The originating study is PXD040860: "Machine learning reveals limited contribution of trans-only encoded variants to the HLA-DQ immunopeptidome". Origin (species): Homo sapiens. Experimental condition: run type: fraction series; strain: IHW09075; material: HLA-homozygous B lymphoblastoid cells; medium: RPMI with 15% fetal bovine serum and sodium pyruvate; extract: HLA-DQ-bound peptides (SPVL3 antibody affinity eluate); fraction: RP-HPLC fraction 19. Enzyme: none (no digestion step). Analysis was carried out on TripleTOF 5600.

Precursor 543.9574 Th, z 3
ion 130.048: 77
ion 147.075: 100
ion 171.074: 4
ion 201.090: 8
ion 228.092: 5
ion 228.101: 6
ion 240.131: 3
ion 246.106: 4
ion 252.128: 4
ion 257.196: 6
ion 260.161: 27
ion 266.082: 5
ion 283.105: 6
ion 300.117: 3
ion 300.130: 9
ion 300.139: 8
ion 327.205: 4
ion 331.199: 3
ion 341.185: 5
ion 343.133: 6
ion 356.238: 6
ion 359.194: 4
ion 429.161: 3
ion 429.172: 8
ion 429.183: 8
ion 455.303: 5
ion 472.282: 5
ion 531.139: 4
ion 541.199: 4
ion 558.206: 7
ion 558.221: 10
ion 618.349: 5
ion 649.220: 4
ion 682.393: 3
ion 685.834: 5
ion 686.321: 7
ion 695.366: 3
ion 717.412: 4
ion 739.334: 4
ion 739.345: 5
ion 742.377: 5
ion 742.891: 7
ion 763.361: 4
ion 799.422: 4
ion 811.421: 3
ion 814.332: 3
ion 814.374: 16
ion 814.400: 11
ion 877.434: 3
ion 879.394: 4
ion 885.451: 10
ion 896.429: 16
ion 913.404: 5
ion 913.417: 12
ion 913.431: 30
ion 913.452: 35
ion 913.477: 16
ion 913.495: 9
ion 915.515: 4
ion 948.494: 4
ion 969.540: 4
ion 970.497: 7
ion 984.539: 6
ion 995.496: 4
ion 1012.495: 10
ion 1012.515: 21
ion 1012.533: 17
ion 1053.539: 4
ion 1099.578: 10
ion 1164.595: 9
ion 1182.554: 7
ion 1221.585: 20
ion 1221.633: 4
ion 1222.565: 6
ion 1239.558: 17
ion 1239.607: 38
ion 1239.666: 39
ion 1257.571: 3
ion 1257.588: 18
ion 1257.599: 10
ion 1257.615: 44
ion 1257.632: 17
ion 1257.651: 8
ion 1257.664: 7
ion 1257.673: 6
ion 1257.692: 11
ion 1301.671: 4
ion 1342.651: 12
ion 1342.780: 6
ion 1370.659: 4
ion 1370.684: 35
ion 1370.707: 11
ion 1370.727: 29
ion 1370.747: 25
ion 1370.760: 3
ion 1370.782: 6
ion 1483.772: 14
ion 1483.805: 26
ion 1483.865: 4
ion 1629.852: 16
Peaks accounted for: 147.075 (y1), 130.048 (y1-NH3), 1239.607 (b13-H2O), 1370.684 (b14), 913.431 (b9), 260.161 (y2), 1012.515 (b10), 1629.852 (parent), 896.429 (b9-NH3), 814.374 (b8), 1483.772 (b15), 1257.599 (b13), 558.221 (b5), 1099.578 (b11), 885.451 (a9), 300.130 (b3), 429.172 (b4), 686.321 (b6), 742.891 (b15++ M+1), 1182.554 (b12-H2O), 228.101 (internal STG-H2O), 283.105 (b3-NH3), 618.349 (y6), 742.377 (b15++), 685.834 (b14++), 246.106 (internal STG), 995.496 (b10-NH3), 359.194 (internal STGL), 739.334 (b7-H2O), 541.199 (b5-NH3), 327.205 (internal AGVV), 717.412 (y7)
Top hit: NGQEEKAGVVSTGLIQ (99%)
Mods: none | Molecular formula: C68H116N20O26 | Mass error: +8.2 ppm | Intensity explained: 46% | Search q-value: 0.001 | Measured neutral mass: 1628.850 Da | Order taken from the database: N1-Q3, A7-G8, T12-G13